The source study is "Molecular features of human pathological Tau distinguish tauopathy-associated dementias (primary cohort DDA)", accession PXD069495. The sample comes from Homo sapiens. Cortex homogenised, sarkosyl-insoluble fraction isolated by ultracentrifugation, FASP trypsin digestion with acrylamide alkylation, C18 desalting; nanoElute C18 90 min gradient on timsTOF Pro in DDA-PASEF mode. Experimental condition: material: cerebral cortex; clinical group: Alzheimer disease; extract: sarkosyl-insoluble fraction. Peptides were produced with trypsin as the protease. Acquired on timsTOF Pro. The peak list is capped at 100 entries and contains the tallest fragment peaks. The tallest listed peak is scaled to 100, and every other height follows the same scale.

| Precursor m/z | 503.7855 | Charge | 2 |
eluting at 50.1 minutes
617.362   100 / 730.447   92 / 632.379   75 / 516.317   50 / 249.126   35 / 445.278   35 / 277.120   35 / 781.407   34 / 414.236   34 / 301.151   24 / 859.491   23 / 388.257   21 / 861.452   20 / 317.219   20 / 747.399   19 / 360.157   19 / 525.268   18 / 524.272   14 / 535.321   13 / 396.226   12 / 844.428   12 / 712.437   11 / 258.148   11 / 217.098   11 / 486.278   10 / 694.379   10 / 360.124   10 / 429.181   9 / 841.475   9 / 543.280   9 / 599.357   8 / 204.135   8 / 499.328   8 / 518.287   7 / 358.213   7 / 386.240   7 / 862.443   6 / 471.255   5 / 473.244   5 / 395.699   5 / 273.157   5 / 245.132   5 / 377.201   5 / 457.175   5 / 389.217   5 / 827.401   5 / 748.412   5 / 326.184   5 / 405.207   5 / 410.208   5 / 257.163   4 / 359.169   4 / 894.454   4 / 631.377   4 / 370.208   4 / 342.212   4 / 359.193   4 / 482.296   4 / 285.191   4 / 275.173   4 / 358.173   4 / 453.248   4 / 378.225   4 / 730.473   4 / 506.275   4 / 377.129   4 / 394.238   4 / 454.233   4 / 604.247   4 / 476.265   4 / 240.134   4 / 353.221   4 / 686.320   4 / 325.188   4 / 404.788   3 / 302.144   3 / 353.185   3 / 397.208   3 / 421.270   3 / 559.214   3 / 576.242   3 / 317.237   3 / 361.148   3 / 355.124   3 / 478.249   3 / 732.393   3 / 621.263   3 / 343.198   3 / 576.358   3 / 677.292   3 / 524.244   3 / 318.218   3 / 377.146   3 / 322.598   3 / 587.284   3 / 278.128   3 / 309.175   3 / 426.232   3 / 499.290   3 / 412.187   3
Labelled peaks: y2 at 204.135, a2 at 249.126, b2 at 277.120, internal TAGA at 301.151, y3 at 317.219, internal ITAG at 343.198, y4 at 388.257, y5 at 445.278, b4-H2O at 473.244, y6-NH3 at 499.290, y6 at 516.317, y7-H2O at 599.357, y7 at 617.362, y8-H2O at 712.437, y8 at 730.447, y9-H2O at 841.475, y9 at 859.491
Top hit: FEITAGALGK, probability 99%
Formula: C46H75N11O14
Calculated mass: 1005.5495 Da
Bond coverage: 8 of 9
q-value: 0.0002
Protein: Charged multivesicular body protein 3 (CHMP3, Q9Y3E7)
Neutral mass: 1005.556 Da
Specificity: one end was not made by the enzyme
Stretches of unproven order: G9-K10